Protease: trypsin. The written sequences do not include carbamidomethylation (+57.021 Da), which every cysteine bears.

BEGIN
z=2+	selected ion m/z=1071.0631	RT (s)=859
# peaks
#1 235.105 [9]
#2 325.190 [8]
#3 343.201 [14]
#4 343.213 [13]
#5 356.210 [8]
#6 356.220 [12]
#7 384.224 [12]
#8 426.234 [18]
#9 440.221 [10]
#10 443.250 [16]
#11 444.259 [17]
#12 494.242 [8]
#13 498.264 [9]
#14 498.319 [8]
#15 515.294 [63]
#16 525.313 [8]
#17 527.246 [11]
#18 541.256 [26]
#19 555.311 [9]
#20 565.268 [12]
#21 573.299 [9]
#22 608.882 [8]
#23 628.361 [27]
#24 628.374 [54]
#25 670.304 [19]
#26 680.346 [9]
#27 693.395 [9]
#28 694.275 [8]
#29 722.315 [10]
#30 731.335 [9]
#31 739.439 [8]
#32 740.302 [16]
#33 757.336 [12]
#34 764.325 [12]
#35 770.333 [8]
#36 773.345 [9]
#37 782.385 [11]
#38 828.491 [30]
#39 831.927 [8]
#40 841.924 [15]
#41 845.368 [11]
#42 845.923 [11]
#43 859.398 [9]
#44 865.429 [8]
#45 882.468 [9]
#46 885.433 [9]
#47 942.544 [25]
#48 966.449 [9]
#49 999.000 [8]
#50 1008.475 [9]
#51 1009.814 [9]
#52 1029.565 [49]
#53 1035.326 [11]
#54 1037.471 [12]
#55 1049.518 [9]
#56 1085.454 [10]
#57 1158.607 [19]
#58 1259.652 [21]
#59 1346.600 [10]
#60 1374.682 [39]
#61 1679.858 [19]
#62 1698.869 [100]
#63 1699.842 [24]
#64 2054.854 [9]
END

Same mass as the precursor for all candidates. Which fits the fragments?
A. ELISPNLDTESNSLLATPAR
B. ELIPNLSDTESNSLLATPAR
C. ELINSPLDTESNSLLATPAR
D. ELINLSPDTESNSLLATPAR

The peptide is ELISPNLDTESNSLLATPAR (A).

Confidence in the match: 99%
Fragment annotation: 343.213 = y3, 356.220 = b3, 443.250 = b4, 444.259 = y4, 498.264 = y5-NH3, 515.294 = y5, 628.374 = y6, 670.304 = internal-PNLDTE, 828.491 = y8, 865.429 = b8-NH3, 882.468 = b8, 942.544 = y9, 1029.565 = y10, 1158.607 = y11, 1259.652 = y12, 1374.682 = y13, 1679.858 = b16-H2O, 1698.869 = y16